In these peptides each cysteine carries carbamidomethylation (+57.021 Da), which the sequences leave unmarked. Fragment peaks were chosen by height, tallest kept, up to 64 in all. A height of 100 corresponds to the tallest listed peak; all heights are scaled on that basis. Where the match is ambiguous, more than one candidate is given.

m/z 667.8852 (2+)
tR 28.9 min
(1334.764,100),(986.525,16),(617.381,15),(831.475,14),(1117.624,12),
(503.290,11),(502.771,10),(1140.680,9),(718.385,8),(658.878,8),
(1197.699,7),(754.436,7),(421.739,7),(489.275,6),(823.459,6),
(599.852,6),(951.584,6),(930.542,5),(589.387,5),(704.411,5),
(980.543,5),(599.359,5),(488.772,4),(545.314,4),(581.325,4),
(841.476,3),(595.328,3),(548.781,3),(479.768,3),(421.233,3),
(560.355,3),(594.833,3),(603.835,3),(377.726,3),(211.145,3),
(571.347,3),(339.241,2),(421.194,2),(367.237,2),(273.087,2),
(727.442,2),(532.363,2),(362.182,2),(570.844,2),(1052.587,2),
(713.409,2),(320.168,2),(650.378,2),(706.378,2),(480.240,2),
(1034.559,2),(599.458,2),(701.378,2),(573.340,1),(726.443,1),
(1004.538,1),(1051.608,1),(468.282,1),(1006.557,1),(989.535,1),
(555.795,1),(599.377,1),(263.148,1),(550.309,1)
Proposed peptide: HGPLVLHSYLAK, very high
Mods: none
Calculated monoisotopic mass: 1333.7507 Da
Precursor mass error: +3.9 ppm
Explained intensity: 70%
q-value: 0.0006
Stretches of unproven order: P3-L4
Identified fragments: 367.24 (internal-GPLV), 377.73 (b7++), 421.23 (b8++), 502.77 (b9++), 550.31 (b10-H2O++), 560.36 (internal-PLVLH), 570.84 (y10++), 571.35 (y10++ iso1), 581.33 (y5+), 589.39 (a6+), 594.83 (b11++), 599.36 (y11++), 617.38 (b6+), 658.88 (p-H2O++), 718.39 (y6+), 726.44 (a7+), 754.44 (b7+), 823.46 (b8-H2O+), 831.48 (y7+), 841.48 (b8+), 930.54 (y8+), 986.53 (b9-H2O+), 1004.54 (b9+), 1117.62 (b10+), 1140.68 (y10+), 1197.70 (y11+), 1334.76 (p+)

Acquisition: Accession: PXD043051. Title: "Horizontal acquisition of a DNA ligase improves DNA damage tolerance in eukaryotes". Sampled organism(s): Adineta vaga. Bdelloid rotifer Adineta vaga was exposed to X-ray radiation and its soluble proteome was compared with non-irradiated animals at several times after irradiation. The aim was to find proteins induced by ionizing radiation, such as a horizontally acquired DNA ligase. Experimental condition: material: whole animal soluble protein extract. The protease used was trypsin. Data were collected on timsTOF Pro.